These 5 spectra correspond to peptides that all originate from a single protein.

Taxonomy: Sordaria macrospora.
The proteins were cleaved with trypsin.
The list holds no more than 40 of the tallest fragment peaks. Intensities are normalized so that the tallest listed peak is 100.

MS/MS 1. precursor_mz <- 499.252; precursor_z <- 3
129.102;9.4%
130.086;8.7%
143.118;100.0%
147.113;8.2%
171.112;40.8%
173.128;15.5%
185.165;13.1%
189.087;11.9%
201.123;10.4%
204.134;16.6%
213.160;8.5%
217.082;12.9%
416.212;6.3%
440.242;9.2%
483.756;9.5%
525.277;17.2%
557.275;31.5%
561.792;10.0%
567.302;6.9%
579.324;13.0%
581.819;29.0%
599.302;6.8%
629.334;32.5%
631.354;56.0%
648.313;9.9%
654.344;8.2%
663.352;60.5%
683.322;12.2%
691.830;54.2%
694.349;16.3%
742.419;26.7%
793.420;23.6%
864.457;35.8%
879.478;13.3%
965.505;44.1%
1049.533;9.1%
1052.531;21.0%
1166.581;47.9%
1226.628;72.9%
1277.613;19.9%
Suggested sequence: ISENSTAVDRFEK
Assignment confidence: 0.99
Marked peaks: 147.113 is y1; 579.324 is y4; 694.349 is y5; 793.420 is y6; 864.457 is y7; 965.505 is y8; 1052.531 is y9; 1166.581 is y10; 648.313 is y11 2+; 691.830 is y12 2+; 201.123 is b2; 129.102 is y1-H2O; 130.086 is y1-NH3; 1277.613 is y11-H2O; 683.322 is y12-NH3 2+; 173.128 is a2
Likely co-fragmented peptide: AVVLM[Oxidation]SHLGRPDGK, 3+, precursor 499.27. Ions: 171.112 is b2; 204.134 is y2; 416.212 is y4; 629.334 is y6; 742.419 is y7; 879.478 is y8; 1226.628 is y11

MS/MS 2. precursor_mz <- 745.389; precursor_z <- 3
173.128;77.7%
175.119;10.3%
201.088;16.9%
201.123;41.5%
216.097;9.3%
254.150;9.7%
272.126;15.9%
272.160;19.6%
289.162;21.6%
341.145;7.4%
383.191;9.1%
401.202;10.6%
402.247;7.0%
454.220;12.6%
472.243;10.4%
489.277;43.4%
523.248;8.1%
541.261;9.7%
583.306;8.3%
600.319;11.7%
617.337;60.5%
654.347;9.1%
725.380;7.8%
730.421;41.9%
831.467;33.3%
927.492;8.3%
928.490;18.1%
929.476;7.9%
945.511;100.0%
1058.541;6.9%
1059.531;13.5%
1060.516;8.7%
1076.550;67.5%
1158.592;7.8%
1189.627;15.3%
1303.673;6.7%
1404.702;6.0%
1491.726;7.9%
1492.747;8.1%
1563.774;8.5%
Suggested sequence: SIAEASIASTNLMNTLQSINR
Assignment confidence: 0.99
Marked peaks: 175.119 is y1; 289.162 is y2; 402.247 is y3; 489.277 is y4; 617.337 is y5; 730.421 is y6; 831.467 is y7; 945.511 is y8; 1076.550 is y9; 1189.627 is y10; 1303.673 is y11; 201.123 is b2; 272.160 is b3; 401.202 is b4; 472.243 is b5; 1158.592 is b12; 927.492 is y8-H2O; 928.490 is y8-NH3; 1058.541 is y9-H2O; 1059.531 is y9-NH3; 254.150 is b3-H2O; 383.191 is b4-H2O; 541.261 is b6-H2O; 654.347 is b7-H2O; 725.380 is b8-H2O; 173.128 is a2; 201.088 is int(AE); 216.097 is int(TN); 272.126 is int(AEA)

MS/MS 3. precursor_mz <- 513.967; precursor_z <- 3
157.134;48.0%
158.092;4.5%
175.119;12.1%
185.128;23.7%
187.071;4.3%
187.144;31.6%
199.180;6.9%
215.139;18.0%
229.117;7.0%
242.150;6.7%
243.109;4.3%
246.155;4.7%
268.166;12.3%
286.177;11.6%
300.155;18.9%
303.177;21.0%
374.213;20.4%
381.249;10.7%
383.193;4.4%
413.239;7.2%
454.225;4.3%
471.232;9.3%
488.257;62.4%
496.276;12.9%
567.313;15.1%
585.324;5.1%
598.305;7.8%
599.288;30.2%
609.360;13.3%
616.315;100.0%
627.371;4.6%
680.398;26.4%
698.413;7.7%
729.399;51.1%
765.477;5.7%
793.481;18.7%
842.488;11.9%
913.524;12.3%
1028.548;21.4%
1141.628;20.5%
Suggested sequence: ALTILDALIQNAGAR
Assignment confidence: 0.99
Marked peaks: 175.119 is y1; 246.155 is y2; 303.177 is y3; 374.213 is y4; 488.257 is y5; 616.315 is y6; 729.399 is y7; 842.488 is y8; 913.524 is y9; 1028.548 is y10; 1141.628 is y11; 185.128 is b2; 286.177 is b3; 627.371 is b6; 698.413 is b7; 158.092 is y1-NH3; 471.232 is y5-NH3; 599.288 is y6-NH3; 268.166 is b3-H2O; 381.249 is b4-H2O; 609.360 is b6-H2O; 680.398 is b7-H2O; 793.481 is b8-H2O; 157.134 is a2; 187.071 is int(DA); 187.144 is int(LT-CO); 215.139 is int(LT); 229.117 is int(LD); 242.150 is int(IQ); 243.109 is int(QN); 300.155 is int(LDA); 413.239 is int(ILDA)

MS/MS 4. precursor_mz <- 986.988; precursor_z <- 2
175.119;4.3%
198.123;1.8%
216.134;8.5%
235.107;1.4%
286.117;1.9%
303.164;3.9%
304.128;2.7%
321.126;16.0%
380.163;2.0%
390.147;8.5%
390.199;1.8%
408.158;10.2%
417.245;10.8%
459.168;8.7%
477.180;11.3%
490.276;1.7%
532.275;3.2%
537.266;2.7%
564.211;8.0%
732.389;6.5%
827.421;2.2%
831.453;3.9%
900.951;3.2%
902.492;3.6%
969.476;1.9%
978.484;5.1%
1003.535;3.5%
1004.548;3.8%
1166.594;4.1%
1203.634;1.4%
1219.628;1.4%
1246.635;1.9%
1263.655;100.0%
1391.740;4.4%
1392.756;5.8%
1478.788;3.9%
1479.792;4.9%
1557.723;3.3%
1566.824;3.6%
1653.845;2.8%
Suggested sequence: [Acetyl]-MFSSSKPYTAVTVDIER
Assignment confidence: 0.99
Marked peaks: 175.119 is y1; 417.245 is y3; 532.275 is y4; 732.389 is y6; 831.453 is y7; 902.492 is y8; 1003.535 is y9; 1166.594 is y10; 1263.655 is y11; 1391.740 is y12; 1478.788 is y13; 321.126 is b2; 408.158 is b3; 1246.635 is y11-NH3; 390.147 is b3-H2O; 477.180 is b4-H2O; 564.211 is b5-H2O; 380.163 is a3; 978.484 is precursor-NH3 2+; 198.123 is int(SK-H2O); 216.134 is int(SK); 235.107 is int(FS); 303.164 is int(SSK); 390.199 is int(SSSK); 1479.792 is y13 M+1

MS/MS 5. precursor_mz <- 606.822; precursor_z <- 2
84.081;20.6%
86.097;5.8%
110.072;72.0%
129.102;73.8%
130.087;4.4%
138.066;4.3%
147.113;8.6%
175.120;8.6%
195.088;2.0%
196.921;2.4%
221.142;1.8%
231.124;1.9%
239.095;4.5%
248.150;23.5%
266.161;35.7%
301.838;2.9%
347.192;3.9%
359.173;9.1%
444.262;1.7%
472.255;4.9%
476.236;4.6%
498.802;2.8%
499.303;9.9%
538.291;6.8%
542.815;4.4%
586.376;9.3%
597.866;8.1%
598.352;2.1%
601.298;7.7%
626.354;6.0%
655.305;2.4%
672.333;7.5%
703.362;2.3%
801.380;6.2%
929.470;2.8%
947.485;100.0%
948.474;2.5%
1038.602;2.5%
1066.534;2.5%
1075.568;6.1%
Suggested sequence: HKPFNLEAEK
Assignment confidence: 0.99
Marked peaks: 147.113 is y1; 347.192 is y3; 476.236 is y4; 703.362 is y6; 947.485 is y8; 1075.568 is y9; 538.291 is y9 2+; 266.161 is b2; 1066.534 is b9; 129.102 is y1-H2O; 130.087 is y1-NH3; 929.470 is y8-H2O; 248.150 is b2-H2O; 359.173 is int(PFN); 472.255 is int(PFNL); 601.298 is int(PFNLE); 672.333 is int(PFNLEA); 84.081 is K-NH3 immonium; 86.097 is L/I immonium; 110.072 is H immonium

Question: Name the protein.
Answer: VHS domain-containing protein (SMACR_03838, A0A8S9A647).

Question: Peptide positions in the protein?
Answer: MFSSSKPYTAVTVDIER (1-17), ALTILDALIQNAGAR (67-81), HKPFNLEAEK (227-236), SIAEASIASTNLMNTLQSINR (242-262), ISENSTAVDRFEK (267-279).

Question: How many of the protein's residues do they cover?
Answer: 17% of the protein: 76 of 447 residues.